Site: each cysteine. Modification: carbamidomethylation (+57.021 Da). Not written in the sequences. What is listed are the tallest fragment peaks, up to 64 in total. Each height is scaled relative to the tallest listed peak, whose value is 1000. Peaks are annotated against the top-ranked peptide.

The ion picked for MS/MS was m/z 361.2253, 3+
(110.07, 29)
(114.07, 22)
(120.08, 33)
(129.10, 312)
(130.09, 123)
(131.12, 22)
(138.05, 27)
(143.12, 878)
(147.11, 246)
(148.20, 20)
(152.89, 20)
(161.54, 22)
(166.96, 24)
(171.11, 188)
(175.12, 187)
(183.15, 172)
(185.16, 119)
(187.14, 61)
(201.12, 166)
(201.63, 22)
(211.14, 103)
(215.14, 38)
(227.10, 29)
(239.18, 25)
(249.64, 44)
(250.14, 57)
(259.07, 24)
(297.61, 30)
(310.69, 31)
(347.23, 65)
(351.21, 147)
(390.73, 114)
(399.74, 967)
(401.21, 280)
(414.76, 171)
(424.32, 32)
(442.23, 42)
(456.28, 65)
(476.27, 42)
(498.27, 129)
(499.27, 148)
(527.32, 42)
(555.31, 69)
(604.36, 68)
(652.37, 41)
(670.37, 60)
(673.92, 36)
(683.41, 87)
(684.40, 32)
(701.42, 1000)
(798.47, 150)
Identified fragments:
147.11: y1+ +K
347.23: y3+ +SL
476.27: y4+ +E
604.36: y5+ +K
701.42: y6+ +P
351.21: y6++
798.47: y7+ +P
399.74: y7++
456.28: y8++ +L
171.11: b2+ +GI
129.10: y1-H2O+
130.09: y1-NH3+
683.41: y6-H2O+
390.73: y7-H2O++
143.12: a2+
183.15: LP-CO internal
201.12: SL internal
211.14: LP internal
442.23: PKES internal
555.31: PKESL internal
652.37: PPKESL internal
Best match: GILPPKESLK [near certain, 99%]
PTMs: none; Elemental formula: C50H88N12O14; Calculated monoisotopic mass: 1080.6543 Da; Intensity explained: 74%; Protein match: Phosducin-like protein 3 (PDCL3, Q9H2J4); Order not fixed by the main ion series: G1-I2, S8-L9

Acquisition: The sample originates from Homo sapiens. Digestion of the proteins employed trypsin. The fragmentation method was HCD.